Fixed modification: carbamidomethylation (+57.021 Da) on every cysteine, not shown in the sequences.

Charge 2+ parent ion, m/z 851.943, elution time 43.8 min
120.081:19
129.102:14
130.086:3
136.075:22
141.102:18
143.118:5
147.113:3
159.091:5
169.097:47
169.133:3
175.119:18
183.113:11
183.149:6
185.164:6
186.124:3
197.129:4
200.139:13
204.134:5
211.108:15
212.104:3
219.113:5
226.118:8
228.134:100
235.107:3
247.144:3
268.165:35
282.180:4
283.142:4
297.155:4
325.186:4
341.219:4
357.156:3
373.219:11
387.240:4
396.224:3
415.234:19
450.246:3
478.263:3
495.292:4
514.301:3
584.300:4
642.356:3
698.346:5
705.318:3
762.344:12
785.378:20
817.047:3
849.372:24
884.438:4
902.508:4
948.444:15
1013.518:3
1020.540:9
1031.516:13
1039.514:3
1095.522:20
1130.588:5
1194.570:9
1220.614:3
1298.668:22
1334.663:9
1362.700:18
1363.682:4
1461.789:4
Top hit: LNIPAVFVSGGPM(+15.99)EAGK (very strong)
Modifications: oxidation on M13
Calculated monoisotopic mass: 1701.8760 Da
Cleavages seen: 10 of 16
Stretches of unproven order: L1-N2, P4-A5, G11-A15
Matched peaks:
120.081:19 "imm F"
129.102:14 "y1-H2O"
130.086:3 "y1-NH3"
136.075:22 "?"
141.102:18 "?"
143.118:5 "?"
147.113:3 "y1"
159.091:5 "?"
169.097:47 "?"
169.133:3 "?"
175.119:18 "?"
183.113:11 "?"
183.149:6 "?"
185.164:6 "?"
186.124:3 "y2-H2O"
197.129:4 "?"
200.139:13 "a2"
204.134:5 "y2"
211.108:15 "b2-NH3"
212.104:3 "internal-GGP"
219.113:5 "?"
226.118:8 "?"
228.134:100 "b2"
235.107:3 "?"
247.144:3 "?"
268.165:35 "internal-PAV"
282.180:4 "internal-IPA"
283.142:4 "?"
297.155:4 "?"
325.186:4 "internal-NIP"
341.219:4 "b3"
357.156:3 "?"
373.219:11 "?"
387.240:4 "?"
396.224:3 "internal-NIPA"
415.234:19 "internal-PAVF"
450.246:3 "?"
478.263:3 "?"
495.292:4 "?"
514.301:3 "internal-PAVFV"
584.300:4 "y6-CH4SO"
642.356:3 "?"
698.346:5 "y8-CH4SO"
705.318:3 "y7"
762.344:12 "y8"
785.378:20 "y9-CH4SO"
817.047:3 "?"
849.372:24 "y9"
884.438:4 "?"
902.508:4 "?"
948.444:15 "y10"
1013.518:3 "?"
1020.540:9 "?"
1031.516:13 "y11-CH4SO"
1039.514:3 "?"
1095.522:20 "y11"
1130.588:5 "y12-CH4SO"
1194.570:9 "y12"
1220.614:3 "?"
1298.668:22 "y14-CH4SO"
1334.663:9 "?"
1362.700:18 "?"
1363.682:4 "?"
1461.789:4 "?"

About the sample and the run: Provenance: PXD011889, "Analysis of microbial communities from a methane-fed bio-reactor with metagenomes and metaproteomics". Sample conditions: organism: bioreactor microbial community (Methylocystis, Pseudoxanthomonas, Meiothermus); treatment: methane with selenate as electron acceptor. Enzymatic digestion was performed using trypsin. Mass spectrometer: Q Exactive Plus. Fragmentation method: HCD.